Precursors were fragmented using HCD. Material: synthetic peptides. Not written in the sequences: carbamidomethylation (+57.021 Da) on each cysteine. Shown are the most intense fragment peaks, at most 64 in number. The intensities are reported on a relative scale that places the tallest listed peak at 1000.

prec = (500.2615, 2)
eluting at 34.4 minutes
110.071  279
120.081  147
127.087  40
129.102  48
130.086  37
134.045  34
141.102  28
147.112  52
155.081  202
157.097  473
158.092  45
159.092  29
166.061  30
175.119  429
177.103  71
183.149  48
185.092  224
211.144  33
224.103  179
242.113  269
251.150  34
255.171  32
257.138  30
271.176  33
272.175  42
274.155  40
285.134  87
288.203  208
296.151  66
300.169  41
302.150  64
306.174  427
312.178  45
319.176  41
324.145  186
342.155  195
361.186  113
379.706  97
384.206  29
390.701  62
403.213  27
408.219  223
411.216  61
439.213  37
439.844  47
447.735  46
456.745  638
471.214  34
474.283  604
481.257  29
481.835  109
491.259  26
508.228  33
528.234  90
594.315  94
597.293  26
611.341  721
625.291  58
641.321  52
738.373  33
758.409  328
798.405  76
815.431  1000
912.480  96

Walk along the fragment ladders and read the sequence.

The uncharged mass of the precursor at m/z 500.2615 (2+) is 998.508 Da.

Here is the y series, read from the C-terminus and starting from water plus a proton (19.018):
y1 175.119: +156.101 = R
y2 288.203: +113.084 = L/I
y3 474.283: +186.080 = W
y4 611.341: +137.058 = H
y5 758.409: +147.068 = F
y6 815.431: +57.022 = G
y7 912.480: +97.049 = P
Interval from the last y ion to the full peptide (MH+): 87.04 = S

Stepping through the b ions from the N-terminus, beginning from a proton (1.007):
b2 185.092: +184.085 = possibly P + S
b3 242.113: +57.021 = G

The spectrum is assigned to SPGFHWLR, calculated mass 998.509 Da. Caveat: nothing in these steps tells L from I.

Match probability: 0.99
Fragment assignments: 110.071 immonium H, 120.081 immonium F, 127.087 int PG-CO, 155.081 int PG, 157.097 a2, 158.092 y1-NH3, 159.092 immonium W, 175.119 y1, 185.092 b2, 224.103 b3-H2O, 242.113 b3, 257.138 int FH-CO, 271.176 y2-NH3, 272.175 int WL-CO, 285.134 int FH, 288.203 y2, 296.151 int HW-CO, 300.169 int WL, 302.150 int PGF, 306.174 y4 2+, 324.145 int HW, 342.155 int GFH, 379.706 y5 2+, 408.219 y6 2+, 456.745 y7 2+, 471.214 int FHW, 474.283 y3, 491.259 p-H2O 2+, 508.228 b5-H2O, 528.234 int GFHW, 594.315 y4-NH3, 611.341 y4, 625.291 int PGFHW, 738.373 int PGFHWL, 758.409 y5, 798.405 y6-NH3, 815.431 y6, 912.480 y7